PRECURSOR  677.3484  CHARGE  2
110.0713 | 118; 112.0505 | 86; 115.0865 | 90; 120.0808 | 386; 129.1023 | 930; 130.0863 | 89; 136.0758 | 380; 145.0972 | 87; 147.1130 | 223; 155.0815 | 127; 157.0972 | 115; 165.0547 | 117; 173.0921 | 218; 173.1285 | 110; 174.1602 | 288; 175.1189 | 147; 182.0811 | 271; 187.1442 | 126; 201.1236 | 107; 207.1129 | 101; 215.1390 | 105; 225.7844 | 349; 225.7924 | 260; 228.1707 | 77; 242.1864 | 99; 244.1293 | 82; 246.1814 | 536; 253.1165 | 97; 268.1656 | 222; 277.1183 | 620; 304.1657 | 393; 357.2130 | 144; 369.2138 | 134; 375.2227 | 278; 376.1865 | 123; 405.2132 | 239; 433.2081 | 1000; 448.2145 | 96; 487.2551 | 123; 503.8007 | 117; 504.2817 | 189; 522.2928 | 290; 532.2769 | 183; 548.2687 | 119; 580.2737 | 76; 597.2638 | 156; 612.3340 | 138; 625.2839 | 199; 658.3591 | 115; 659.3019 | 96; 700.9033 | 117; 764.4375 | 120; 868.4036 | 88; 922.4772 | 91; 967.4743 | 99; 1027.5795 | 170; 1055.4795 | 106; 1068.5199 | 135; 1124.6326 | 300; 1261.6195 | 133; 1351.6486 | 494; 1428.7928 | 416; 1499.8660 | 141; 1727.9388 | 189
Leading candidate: ATLTVDKPSSTAY (confidence 0.98)
Modified residues: none
Monoisotopic mass: 1352.6824 Da
Intensity explained: 15%
Bonds covered: 7 of 12
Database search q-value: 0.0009
Annotation: 136.0758: imm. Y | 145.0972: a2 | 155.0815: b2-H2O | 173.0921: b2 | 182.0811: y1 | 253.1165: y2 | 268.1656: b3-H2O | 369.2138: b4-H2O | 625.2839: y6 | 868.4036: y8 | 967.4743: y9 | 1068.5199: y10

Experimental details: Sample species: Mus musculus. Protein digestion was performed with trypsin. Mass spectrometer: Q Exactive. Peaks come from MaxQuant's processed lists, in which most multiply charged fragments are given as 1+.